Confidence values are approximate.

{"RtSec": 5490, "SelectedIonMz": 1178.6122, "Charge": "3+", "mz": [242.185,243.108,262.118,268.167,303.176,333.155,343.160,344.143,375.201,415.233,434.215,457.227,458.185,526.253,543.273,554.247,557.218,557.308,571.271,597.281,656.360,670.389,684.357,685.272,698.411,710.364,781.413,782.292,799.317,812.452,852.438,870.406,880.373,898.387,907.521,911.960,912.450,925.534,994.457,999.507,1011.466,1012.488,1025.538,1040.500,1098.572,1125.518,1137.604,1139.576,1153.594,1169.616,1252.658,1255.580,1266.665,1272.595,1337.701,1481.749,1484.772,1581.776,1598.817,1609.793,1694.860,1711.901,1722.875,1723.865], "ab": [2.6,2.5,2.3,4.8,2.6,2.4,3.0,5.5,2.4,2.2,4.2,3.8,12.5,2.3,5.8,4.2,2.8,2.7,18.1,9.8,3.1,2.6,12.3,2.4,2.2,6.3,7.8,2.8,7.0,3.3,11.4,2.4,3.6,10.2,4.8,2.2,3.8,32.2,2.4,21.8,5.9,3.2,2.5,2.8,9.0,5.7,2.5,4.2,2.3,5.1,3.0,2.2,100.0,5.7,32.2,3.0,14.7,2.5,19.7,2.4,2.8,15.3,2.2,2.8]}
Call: NIDDLIKIPDGTGEQNVLNFAPAVFAALYMQR
How sure: 99%
Molecular formula: C159H249N41O48S
Monoisotopic mass: 3532.8024 Da
Intensity explained: 84%
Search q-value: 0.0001
Measured neutral mass: 3532.815 Da
Order not fixed by the main ion series: N1-D3, P9-D10, G11-E14, Q31-R32
Fragment ions:
303.176: y(2)
434.215: y(3)
597.281: y(4)
710.364: y(5)
781.413: y(6)
852.438: y(7)
999.507: y(8)
1098.572: y(9)
1169.616: y(10)
1266.665: y(11)
1337.701: y(12)
1484.772: y(13)
1598.817: y(14)
1711.901: y(15)
343.160: b(3)
458.185: b(4)
571.271: b(5)
684.357: b(6)
812.452: b(7)
925.534: b(8)
1137.604: b(10)
1481.749: b(14)
1609.793: b(15)
1723.865: b(16)
911.960: b(17)²⁺
1025.538: b(19)²⁺
1581.776: y(14)-NH3
1694.860: y(15)-NH3
554.247: b(5)-NH3
907.521: b(8)-H2O
543.273: a(5)
656.360: a(6)
242.185: int. IK
243.108: int. QN
262.118: int. NF
268.167: int. PAV
333.155: int. NFA
344.143: int. IDD
375.201: int. LNF
415.233: int. PAVF
457.227: int. IDDL
557.218: int. PDGTGE
557.308: int. PAVFAA

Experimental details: Derived from Dreissena polymorpha. Enzyme used for proteolysis: trypsin. Recorded on Q Exactive HF.